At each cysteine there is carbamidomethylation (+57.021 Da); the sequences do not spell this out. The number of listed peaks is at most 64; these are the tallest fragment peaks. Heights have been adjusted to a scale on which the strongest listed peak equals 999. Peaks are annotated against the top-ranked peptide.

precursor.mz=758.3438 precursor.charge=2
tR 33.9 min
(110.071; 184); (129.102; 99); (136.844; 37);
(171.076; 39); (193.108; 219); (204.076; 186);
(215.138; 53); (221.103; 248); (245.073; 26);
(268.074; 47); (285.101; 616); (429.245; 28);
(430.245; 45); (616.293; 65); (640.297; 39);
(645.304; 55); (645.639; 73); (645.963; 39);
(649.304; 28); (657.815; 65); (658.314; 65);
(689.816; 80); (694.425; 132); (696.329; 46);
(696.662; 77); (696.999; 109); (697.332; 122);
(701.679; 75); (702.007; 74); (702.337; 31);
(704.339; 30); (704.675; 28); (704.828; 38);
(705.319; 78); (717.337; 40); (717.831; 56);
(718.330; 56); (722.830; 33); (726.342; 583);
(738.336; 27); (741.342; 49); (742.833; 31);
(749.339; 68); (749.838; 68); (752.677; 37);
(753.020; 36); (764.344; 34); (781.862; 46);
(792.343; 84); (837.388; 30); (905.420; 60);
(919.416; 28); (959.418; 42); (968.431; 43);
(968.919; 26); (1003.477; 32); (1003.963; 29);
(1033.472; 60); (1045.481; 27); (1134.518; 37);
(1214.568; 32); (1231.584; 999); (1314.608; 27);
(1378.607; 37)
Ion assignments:
y6: 705.319
y7 +S: 792.343
y8 +L: 905.420
y9 +Q: 1033.472
y10 +T: 1134.518
y11 +P: 1231.584
y11²⁺: 616.293
y12 +M[Oxidation]: 1378.607
y12²⁺: 689.816
b2 +HM[Oxidation]: 285.101
y11-NH3: 1214.568
y12-CH4SO²⁺: 657.815
b2-CH4SO: 221.103
prec-CH4SO²⁺: 726.342
prec-H2O²⁺: 749.339
prec-NH3²⁺: 749.838
Imm-H: 110.071
y12-CH4SO²⁺ 13C: 658.314
Match: HM[Oxidation]PTQLSGGQCQR - 99%
Modified residues: oxidation on M2; Theoretical neutral mass: 1514.6718 Da; Bond coverage: 7 of 12; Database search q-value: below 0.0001; Measured neutral mass: 1514.673 Da; Stretches of unproven order: G8-R13

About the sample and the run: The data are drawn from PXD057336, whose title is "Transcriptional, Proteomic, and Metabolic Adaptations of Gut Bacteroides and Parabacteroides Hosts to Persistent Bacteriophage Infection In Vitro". Peptides were generated by digestion with trypsin. The peptide ions were fragmented by HCD; the mass spectrometer was Orbitrap Exploris 480.